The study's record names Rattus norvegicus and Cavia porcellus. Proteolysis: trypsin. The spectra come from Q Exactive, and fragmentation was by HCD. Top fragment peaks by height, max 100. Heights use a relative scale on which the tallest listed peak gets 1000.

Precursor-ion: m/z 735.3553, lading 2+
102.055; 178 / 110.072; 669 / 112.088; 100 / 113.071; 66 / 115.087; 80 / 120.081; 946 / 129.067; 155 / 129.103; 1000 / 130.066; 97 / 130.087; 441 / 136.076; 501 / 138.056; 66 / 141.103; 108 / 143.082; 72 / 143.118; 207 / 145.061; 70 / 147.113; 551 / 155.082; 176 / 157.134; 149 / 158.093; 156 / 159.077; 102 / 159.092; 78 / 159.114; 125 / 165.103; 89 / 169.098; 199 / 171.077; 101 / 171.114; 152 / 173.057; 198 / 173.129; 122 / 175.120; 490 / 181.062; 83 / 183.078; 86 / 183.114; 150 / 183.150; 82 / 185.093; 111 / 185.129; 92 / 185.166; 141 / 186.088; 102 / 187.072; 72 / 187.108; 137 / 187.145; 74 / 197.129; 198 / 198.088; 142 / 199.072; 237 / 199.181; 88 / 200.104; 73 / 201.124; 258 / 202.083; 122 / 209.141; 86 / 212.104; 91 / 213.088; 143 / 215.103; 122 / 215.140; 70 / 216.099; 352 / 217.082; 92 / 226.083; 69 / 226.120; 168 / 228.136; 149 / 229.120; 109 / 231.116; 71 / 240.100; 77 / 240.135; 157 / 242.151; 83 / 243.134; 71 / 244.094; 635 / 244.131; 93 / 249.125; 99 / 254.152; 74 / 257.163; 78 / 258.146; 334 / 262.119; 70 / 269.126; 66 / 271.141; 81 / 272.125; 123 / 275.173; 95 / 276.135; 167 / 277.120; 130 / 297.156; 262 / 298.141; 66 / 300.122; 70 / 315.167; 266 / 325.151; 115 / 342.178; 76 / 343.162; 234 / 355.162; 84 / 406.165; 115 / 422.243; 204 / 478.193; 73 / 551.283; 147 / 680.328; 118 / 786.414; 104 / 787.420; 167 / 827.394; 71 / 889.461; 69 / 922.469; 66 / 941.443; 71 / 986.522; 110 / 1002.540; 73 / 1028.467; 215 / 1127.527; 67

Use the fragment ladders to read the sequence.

The precursor is at m/z 735.3553, its charge is 2+, and its neutral mass is 1468.696 Da.

From the C-terminus, the y series, with water plus one proton (19.018) as its origin:
y1 147.113: +128.095 = K
y2 275.173: +128.060 = Q
y3 422.243: +147.070 = F
y4 551.283: +129.040 = E
y5 680.328: +129.045 = E
y6 827.394: +147.066 = F
y7 941.443: +114.049 = N
y8 1028.467: +87.024 = S
End of the y ladder to MH+: 441.24 = residues left unassigned

b series from the N-terminal end, starting value H+ (1.007):
b2 215.103: +214.096 = a gap that fits D + V (order open)
b3 272.125: +57.022 = G
b4 343.162: +71.037 = A

From b 343.162, y 1028.467 and the neutral mass: 99.08 = V

Result: (214.096 Da)GAVSNFEEFQK, incomplete where a mass is shown.

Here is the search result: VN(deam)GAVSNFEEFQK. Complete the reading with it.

214.096: VN(deam), 214.095 by calculation
Whole peptide: calculated 1468.683 Da, measured 1468.696.

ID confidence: 0.99
Peak labels: 102.055 [imm. E] | 120.081 [imm. F] | 129.103 [y1-H2O] | 130.087 [y1-NH3] | 147.113 [y1] | 187.108 [a2] | 215.103 [b2] | 228.136 [int. GAV] | 244.094 [int. N(deam)GA] | 244.131 [a3] | 257.163 [y2-H2O] | 258.146 [y2-NH3] | 272.125 [b3] | 275.173 [y2] | 315.167 [a4] | 325.151 [b4-H2O] | 343.162 [b4] | 406.165 [int. FEE] | 422.243 [y3] | 478.193 [int. SNFE] | 551.283 [y4] | 680.328 [y5] | 827.394 [y6] | 941.443 [y7] | 1028.467 [y8]